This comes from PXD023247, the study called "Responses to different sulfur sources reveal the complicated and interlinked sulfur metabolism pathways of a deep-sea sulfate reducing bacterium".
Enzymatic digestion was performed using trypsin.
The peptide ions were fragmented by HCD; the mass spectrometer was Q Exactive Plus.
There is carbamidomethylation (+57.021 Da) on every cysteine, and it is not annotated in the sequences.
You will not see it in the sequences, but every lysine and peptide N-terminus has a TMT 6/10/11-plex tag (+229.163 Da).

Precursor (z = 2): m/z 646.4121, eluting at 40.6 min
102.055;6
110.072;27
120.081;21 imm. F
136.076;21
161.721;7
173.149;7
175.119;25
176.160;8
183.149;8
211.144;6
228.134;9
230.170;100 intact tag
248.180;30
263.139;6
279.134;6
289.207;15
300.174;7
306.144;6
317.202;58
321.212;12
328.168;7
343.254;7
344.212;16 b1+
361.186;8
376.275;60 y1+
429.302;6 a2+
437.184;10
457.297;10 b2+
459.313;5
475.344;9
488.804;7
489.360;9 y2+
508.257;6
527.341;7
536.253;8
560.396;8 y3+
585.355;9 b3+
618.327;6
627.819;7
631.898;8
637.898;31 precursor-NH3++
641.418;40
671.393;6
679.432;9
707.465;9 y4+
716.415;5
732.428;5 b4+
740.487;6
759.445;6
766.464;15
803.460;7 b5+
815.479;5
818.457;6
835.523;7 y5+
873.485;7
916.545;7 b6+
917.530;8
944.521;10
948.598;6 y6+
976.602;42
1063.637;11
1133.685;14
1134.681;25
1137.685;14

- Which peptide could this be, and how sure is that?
  NIQFAIK (prob. 0.99)

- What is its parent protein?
  Carbamoyl phosphate synthase large chain (carB, A0ABX6NID7), residues 845 to 851.

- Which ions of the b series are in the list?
  b1, b2, b3, b4, b5 and b6.

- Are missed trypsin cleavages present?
  It has none.